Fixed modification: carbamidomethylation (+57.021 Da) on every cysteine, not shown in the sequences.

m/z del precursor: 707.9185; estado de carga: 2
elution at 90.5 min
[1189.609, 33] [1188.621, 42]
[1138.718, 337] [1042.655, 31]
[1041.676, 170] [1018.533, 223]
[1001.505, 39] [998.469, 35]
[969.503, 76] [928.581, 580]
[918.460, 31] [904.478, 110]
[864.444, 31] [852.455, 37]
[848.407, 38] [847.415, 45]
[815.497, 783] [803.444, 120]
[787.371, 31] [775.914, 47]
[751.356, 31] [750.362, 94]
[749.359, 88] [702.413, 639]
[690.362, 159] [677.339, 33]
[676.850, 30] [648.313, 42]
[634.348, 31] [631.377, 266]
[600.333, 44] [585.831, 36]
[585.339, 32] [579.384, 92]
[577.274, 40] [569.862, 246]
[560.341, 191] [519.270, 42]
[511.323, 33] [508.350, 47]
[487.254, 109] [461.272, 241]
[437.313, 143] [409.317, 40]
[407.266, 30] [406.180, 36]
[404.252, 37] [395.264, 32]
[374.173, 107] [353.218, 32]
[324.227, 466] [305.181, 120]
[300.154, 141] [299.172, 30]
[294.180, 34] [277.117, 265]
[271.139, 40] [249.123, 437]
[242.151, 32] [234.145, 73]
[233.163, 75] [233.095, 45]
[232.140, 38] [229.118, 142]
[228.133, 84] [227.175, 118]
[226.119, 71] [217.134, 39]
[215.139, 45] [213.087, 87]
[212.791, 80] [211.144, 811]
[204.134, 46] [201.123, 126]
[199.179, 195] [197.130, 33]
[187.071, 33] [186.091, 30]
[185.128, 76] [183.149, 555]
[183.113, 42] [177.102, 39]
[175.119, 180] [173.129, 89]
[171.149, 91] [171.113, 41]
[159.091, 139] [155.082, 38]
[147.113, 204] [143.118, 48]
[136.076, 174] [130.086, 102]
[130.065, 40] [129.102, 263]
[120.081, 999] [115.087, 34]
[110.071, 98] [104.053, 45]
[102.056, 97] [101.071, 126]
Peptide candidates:
1) FEPLILAAVGVASK (0.99)
Formula: C67H111N15O18
Monoisotopic mass: 1413.8232 Da
Error: -0.5 ppm
Share of listed intensity explained: 68%
Bond coverage: 12 of 13
Protein: Talin-2 (TLN2, Q9Y4G6)
Taxon: Homo sapiens
Neutral mass: 1413.822 Da
Stretches of unproven order: F1-E2
Peak identities: y1 (147.113) | y2 (234.145) | y3 (305.181) | y4 (404.252) | y5 (461.272) | y6 (560.341) | y7 (631.377) | y8 (702.413) | y9 (815.497) | y10 (928.581) | y12 (1138.718) | y12^2+ (569.862) | b2 (277.117) | b3 (374.173) | b4 (487.254) | b5 (600.333) | y1-H2O (129.102) | y1-NH3 (130.086) | a2 (249.123) | internal-AV-CO (143.118) | internal-AV (171.113) | internal-PL-CO (183.149) | internal-LA (185.128) | internal-LI-CO (199.179) | internal-PL (211.144) | internal-LI (227.175) | internal-AVG (228.133) | internal-AAV (242.151) | internal-AAVG (299.172) | internal-PLI (324.227) | internal-PLIL (437.313) | internal-PLILA (508.350) | internal-PLILAA (579.384) | E immonium (102.056) | F immonium (120.081)

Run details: Origin (species): Homo sapiens. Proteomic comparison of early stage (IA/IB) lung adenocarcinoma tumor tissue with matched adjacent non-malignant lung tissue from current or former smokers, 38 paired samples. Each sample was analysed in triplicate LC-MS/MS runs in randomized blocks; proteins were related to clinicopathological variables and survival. Experimental condition: material: lung tissue; clinical group: lung adenocarcinoma tumor; method: nanoLC-MS/MS, Q Exactive Plus, data-dependent, label-free. Acquired with HCD fragmentation.